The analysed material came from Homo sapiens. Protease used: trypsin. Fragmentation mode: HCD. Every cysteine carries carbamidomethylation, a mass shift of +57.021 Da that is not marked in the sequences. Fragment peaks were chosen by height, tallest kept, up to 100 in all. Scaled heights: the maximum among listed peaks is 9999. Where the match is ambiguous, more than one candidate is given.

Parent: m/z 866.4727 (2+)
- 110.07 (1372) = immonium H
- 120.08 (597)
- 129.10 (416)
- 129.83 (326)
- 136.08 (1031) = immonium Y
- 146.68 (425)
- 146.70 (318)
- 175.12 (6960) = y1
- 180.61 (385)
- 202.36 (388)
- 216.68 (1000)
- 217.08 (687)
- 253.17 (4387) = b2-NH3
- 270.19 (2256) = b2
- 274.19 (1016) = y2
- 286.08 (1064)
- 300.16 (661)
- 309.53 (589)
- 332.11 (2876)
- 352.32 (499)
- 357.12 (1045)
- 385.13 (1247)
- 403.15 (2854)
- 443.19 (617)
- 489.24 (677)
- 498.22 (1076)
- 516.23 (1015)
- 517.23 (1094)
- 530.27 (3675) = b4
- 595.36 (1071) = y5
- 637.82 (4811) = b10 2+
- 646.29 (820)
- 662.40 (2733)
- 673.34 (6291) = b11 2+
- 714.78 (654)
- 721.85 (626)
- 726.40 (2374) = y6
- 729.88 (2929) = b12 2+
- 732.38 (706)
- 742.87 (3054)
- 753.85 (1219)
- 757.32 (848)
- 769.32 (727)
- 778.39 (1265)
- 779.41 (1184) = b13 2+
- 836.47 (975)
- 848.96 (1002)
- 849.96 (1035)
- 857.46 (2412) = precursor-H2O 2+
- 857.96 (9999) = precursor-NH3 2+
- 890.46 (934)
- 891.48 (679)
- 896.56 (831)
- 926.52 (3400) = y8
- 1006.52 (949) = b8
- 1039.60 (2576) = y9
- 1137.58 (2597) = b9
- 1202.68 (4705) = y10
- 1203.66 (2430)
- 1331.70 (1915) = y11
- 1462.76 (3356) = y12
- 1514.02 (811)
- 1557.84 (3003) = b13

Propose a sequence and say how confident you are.
LRMEYLSLMHAIVR
Estimated probability: 99%